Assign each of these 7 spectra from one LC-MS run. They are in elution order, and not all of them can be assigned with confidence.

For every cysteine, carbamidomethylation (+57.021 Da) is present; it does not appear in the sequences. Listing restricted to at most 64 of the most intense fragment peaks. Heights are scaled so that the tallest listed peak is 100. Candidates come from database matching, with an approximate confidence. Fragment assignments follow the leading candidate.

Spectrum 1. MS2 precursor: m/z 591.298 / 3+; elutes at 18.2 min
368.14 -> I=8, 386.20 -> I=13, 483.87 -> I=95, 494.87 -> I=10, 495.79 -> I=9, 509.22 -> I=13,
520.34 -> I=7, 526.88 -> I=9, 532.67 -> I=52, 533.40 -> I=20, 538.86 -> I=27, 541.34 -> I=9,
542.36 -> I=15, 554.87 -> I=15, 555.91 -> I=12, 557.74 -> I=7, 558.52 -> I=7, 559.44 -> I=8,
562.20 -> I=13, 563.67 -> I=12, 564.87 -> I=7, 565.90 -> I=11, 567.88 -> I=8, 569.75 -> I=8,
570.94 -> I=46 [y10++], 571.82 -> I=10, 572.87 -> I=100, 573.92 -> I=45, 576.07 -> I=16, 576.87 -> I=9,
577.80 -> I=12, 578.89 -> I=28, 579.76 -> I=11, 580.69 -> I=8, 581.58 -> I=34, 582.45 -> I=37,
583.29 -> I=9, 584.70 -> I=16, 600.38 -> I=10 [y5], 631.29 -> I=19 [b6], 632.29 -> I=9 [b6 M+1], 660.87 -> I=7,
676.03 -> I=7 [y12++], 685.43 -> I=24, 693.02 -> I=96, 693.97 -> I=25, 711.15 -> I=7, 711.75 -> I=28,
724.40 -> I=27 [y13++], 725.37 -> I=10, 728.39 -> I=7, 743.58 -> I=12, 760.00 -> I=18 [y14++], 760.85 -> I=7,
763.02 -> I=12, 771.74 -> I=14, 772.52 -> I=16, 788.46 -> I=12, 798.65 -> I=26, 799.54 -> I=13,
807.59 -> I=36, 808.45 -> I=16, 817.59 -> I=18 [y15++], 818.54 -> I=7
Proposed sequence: HDAPPLPAEDQPEAKR as its M+1 isotope
P(correct): 99%
Mods: none | Chemical formula: C76H119N23O26 | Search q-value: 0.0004 | Protein: Splicing factor 3A subunit 1 (CHLRE_06g307450v5, A0A2K3DRF1) | Order not fixed by the main ion series: P5-L6, P7-Q11, P12-R16

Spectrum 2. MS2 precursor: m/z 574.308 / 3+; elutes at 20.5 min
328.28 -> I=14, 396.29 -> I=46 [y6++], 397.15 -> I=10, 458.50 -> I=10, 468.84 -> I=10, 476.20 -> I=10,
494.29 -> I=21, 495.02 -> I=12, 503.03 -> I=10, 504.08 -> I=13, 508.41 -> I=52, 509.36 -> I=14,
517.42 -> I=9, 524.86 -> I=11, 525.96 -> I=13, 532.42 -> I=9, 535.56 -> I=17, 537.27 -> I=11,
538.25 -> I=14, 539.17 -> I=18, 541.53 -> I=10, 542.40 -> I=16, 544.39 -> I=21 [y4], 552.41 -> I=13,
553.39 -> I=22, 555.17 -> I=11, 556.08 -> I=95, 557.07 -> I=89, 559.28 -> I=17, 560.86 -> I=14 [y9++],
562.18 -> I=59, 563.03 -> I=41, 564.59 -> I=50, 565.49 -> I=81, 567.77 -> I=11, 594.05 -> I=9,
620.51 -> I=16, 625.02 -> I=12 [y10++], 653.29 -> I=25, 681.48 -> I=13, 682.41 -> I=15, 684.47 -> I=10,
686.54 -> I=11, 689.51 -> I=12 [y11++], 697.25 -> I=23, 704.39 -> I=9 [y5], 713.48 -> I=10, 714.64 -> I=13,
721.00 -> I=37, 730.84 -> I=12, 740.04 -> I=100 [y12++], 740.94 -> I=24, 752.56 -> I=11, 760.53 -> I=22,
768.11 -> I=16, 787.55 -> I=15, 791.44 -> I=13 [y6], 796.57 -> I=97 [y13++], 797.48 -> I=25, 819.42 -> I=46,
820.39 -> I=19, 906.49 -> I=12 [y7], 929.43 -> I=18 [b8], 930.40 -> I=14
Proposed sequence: KLTEQTLDSCQLKR as its M+1 isotope
P(correct): 99%
Mods: only the fixed ones | Chemical formula: C71H126N22O25S | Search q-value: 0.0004 | Protein: Uncharacterized protein (CHLRE_14g611100v5, A0A2K3CX87) | Order not fixed by the main ion series: T6-L7, Q11-R14

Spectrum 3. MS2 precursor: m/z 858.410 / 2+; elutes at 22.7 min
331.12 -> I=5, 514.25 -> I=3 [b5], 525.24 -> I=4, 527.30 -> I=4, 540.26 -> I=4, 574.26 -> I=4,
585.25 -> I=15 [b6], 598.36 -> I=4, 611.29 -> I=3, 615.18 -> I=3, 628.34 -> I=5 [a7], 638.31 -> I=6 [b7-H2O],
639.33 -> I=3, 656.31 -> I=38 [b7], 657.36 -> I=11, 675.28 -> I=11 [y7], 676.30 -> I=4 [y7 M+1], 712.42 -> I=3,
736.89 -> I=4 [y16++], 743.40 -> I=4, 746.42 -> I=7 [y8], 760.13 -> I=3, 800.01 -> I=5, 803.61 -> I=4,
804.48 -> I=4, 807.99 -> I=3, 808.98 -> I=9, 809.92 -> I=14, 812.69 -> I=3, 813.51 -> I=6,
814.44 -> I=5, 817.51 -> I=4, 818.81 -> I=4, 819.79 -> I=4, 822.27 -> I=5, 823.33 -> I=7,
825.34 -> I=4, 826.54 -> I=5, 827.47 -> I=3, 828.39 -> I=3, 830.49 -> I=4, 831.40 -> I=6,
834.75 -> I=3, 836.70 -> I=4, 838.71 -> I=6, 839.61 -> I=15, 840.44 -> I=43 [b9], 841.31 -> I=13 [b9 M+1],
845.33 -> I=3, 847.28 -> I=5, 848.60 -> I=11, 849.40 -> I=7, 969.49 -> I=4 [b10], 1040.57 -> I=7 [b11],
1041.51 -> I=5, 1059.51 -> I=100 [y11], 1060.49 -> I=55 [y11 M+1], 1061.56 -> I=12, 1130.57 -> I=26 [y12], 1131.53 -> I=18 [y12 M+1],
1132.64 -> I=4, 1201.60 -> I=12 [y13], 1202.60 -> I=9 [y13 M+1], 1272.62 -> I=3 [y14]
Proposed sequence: LEEAAAAPSEAPSSDAAK as its M+1 isotope
P(correct): 90%
Mods: none | Chemical formula: C71H115N19O30 | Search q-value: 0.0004 | Protein: Tetratricopeptide SHNi-TPR domain-containing protein (CHLRE_06g280800v5, A0A2K3DPL8) | Order not fixed by the main ion series: L1-E2, E3-A4, P8-S9, P12-K18

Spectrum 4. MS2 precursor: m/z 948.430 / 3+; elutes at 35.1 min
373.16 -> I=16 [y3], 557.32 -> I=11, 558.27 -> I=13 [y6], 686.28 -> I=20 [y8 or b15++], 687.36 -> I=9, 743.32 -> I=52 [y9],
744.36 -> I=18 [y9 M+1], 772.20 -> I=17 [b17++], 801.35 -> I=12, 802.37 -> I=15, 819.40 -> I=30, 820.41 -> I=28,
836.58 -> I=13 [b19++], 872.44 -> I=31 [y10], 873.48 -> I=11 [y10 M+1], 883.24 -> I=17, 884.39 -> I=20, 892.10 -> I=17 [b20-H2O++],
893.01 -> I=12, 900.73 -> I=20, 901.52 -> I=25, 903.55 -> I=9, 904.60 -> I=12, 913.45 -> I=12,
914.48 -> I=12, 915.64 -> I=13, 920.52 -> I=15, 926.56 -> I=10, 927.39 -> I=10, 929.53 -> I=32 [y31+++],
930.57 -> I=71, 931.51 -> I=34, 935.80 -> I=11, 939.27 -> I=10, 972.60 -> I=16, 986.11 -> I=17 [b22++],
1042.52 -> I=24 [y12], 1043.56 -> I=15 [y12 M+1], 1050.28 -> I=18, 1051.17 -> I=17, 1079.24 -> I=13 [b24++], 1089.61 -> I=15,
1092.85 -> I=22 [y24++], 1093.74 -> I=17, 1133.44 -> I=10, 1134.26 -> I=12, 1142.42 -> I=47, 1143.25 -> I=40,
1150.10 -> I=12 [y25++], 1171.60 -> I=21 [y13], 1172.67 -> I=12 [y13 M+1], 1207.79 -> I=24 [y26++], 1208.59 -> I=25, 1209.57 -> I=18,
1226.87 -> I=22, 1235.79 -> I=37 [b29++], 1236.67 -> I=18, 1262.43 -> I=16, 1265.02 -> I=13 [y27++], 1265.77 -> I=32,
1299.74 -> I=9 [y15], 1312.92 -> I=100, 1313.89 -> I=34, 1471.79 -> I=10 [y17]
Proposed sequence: GGAGADDDGAITRVDGDGAEVAEGGAGGAPEK as its M+1 isotope
P(correct): 90%
Mods: none | Chemical formula: C113H180N36O50 | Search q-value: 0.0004 | Protein: Splicing factor 3a, subunit 3 (CHLRE_06g297750v5, A0A2K3DQQ7) | Order not fixed by the main ion series: G2-A5, G9-D15, G16-D17, G18-A19, V21-A22, G25-A26, G27-A29, P30-K32

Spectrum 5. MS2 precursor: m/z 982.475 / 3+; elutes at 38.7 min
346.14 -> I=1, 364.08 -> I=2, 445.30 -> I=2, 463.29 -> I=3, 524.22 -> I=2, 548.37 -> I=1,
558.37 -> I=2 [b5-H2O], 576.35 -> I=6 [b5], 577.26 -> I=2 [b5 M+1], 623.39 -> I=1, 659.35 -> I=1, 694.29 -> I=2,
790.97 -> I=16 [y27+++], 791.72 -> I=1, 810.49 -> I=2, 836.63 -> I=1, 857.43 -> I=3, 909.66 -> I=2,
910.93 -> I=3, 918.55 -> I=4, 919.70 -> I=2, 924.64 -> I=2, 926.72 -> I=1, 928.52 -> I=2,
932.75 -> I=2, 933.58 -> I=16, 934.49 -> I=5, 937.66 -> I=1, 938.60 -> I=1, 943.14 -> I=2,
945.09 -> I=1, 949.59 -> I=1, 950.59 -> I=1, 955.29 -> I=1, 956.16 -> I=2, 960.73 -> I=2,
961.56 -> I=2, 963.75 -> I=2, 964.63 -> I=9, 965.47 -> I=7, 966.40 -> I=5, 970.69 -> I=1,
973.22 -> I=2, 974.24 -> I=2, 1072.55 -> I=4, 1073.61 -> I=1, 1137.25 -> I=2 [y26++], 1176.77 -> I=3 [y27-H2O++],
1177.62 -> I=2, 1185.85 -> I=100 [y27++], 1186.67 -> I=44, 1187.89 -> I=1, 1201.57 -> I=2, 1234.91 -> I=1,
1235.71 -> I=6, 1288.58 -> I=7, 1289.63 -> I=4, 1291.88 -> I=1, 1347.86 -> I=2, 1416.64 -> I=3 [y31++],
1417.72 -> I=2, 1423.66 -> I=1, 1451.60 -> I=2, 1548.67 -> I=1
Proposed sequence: ISYLVPPAASPSSASGGGNGN(+0.98)GGAKDDAAVEK
P(correct): 30%
Lower-ranked matches: ISYLVPPAASPSSASGGGN(+0.98)GNGGAKDDAAVEK (confidence 15%)
Too few site-determining ions to place the modification firmly.

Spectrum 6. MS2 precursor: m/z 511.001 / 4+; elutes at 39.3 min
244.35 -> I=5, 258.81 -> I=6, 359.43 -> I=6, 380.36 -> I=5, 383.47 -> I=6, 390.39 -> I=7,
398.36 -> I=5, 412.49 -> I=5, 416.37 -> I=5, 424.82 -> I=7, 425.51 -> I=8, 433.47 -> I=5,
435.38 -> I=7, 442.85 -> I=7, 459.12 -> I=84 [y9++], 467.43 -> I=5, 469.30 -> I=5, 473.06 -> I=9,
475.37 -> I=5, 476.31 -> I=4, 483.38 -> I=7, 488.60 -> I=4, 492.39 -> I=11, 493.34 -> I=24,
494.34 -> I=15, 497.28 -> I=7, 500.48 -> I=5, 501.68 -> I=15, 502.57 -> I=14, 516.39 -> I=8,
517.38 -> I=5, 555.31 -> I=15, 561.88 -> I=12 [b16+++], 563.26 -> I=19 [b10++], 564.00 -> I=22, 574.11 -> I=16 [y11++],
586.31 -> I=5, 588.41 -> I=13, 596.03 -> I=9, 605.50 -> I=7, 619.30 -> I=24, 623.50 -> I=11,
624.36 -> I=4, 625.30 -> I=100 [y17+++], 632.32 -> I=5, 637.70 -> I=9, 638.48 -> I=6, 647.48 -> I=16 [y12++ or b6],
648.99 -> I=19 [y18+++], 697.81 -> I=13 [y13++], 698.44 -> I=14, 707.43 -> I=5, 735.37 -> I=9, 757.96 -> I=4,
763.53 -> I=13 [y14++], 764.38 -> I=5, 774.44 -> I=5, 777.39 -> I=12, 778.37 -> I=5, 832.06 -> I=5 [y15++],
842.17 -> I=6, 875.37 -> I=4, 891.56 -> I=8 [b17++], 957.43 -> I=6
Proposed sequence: PAPLHMTFDDGRGDGDVLK
P(correct): 99%
Mods: none | Chemical formula: C88H137N25O29S | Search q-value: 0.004 | Protein: Uncharacterized protein (CHLRE_01g038850v5, A0A2K3E781) | Order not fixed by the main ion series: P3-L4, T7-F8, G11-D16, L18-K19

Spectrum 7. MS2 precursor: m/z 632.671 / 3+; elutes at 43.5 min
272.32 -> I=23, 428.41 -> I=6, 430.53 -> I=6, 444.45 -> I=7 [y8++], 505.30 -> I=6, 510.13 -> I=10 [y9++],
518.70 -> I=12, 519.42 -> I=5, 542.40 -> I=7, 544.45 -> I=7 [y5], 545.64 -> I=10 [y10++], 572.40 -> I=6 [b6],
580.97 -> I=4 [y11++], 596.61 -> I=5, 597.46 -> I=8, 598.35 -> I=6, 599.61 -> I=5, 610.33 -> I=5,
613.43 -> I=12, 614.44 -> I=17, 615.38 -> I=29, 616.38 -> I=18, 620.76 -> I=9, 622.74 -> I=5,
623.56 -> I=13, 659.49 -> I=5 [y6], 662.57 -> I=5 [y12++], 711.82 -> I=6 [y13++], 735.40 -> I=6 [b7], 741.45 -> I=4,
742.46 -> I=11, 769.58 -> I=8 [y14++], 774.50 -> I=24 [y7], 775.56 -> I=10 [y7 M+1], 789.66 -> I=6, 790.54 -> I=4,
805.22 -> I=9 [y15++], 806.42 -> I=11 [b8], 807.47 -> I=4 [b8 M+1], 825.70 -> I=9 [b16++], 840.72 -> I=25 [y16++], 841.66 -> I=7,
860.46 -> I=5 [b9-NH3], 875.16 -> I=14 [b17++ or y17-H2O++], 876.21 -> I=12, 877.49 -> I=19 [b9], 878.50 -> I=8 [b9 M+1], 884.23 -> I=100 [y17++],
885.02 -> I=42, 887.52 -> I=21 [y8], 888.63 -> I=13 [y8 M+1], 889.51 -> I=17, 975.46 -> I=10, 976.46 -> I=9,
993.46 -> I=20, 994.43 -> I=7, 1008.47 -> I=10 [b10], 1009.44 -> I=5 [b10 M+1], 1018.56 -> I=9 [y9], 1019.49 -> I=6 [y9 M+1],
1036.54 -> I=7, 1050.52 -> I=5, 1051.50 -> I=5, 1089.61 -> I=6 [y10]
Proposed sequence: KSAADVYAAMIDDKVAVK as its M+1 isotope
P(correct): 99%
Mods: none | Chemical formula: C83H139N21O27S | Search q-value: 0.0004 | Protein: Alpha-amylase (CHLRE_08g362450v5, A0A2K3DGK5) | Order not fixed by the main ion series: K14-A16, V17-K18

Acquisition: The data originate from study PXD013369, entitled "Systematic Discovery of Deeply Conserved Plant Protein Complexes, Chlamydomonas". Taxonomy: Chlamydomonas reinhardtii. Conditions of this sample: run type: fraction series; material: whole cells; fraction: 50. Digestion protease: trypsin. The technique used to fragment the peptides was CID. Expect fragment mass errors of up to 0.5 m/z.